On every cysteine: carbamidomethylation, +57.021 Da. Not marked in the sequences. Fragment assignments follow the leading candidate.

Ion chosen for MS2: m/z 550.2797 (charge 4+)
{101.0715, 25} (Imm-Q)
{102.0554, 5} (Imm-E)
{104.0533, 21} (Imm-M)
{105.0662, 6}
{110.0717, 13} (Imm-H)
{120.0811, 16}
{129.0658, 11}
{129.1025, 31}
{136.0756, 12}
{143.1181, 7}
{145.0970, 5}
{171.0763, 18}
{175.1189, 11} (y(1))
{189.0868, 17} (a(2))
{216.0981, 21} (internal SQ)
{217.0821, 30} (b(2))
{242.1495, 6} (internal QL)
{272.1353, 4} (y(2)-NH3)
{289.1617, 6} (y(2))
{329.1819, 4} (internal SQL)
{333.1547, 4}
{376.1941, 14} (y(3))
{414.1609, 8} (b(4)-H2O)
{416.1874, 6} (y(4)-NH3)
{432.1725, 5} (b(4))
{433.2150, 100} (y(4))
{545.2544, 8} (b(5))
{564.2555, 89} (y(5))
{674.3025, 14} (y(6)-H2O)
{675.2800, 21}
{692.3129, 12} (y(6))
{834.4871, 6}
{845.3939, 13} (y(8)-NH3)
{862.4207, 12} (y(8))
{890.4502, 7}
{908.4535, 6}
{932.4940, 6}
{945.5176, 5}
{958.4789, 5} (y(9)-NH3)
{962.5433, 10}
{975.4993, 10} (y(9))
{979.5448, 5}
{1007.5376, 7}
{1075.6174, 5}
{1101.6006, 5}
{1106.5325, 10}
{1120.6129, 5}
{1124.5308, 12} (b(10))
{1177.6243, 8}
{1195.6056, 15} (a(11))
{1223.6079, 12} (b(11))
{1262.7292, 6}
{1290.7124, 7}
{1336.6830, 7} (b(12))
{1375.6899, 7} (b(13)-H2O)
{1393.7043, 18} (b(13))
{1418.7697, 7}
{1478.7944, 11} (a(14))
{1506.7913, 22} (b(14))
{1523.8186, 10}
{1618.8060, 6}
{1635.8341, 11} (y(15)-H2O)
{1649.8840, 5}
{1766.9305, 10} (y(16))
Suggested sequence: TDSQLQEGKHVIGLQMGSNR
Certainty: 99%
Mods: none | Molecular formula: C90H152N30O32S | Precursor mass error: -0.6 ppm | Matched intensity: 69% | Bonds covered: 13 of 19 | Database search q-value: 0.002 | From protein: Transgelin (Tagln, P37804) | Organism: Mus musculus | Observed mass: 2197.090 Da | Order taken from the database: T1-D2, S3-Q4, Q6-H10

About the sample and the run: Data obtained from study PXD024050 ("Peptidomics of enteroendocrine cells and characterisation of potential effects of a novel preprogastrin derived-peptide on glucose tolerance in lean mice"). The sample originates from Mus musculus. The peptides under study were measured in the absence of a protease digestion step. Measurements were performed with Q Exactive as the instrument.